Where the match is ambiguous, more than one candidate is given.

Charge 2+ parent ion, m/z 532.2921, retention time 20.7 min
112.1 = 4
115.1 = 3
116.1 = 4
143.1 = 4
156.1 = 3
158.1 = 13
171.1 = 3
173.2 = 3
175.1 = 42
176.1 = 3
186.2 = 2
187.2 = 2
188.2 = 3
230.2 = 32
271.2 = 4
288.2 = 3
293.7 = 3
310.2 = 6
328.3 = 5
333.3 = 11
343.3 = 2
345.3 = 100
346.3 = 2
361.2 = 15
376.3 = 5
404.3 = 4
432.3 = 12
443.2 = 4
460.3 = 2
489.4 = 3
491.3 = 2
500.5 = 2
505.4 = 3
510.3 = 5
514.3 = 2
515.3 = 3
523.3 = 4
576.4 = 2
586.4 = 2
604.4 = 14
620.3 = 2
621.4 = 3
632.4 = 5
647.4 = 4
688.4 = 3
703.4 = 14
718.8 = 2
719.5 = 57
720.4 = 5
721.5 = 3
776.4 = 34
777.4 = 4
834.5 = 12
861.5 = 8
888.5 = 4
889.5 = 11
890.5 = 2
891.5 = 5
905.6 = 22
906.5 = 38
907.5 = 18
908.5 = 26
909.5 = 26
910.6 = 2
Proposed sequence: (tmt)-MATADGLR
Assignment confidence: very strong
Could also be: none in contention
Monoisotopic mass: 1062.5695 Da
Intensity explained: 59%
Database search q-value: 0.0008
From protein: Neutral alpha-glucosidase AB (GANAB, Q14697)
Position in protein: 581-588
Taxon: Homo sapiens
Termini: one end was not made by the enzyme
Residues the ladder does not order: T3-A4
Fragment annotation:
158.1	y1-17
175.1	y1
271.2	y2-17
288.2	y2
328.3	y3-17
333.3	a1
345.3	y3
361.2	b1
404.3	a2
432.3	b2
443.2	y4-17
460.3	y4
505.4	a3
514.3	y5-17
515.3	b3-18
523.3	precursor-18(2+)
576.4	a4
586.4	b4-18
604.4	b4
632.4	y6
703.4	y7
719.5	b5
720.4	b5 iso1
776.4	b6
777.4	b6 iso1
861.5	a7
889.5	b7
890.5	b7 iso1

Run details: organism=Homo sapiens. The digest was prepared with trypsin. These are HCD spectra acquired on Orbitrap Fusion. Fragment tolerance: 0.5 m/z.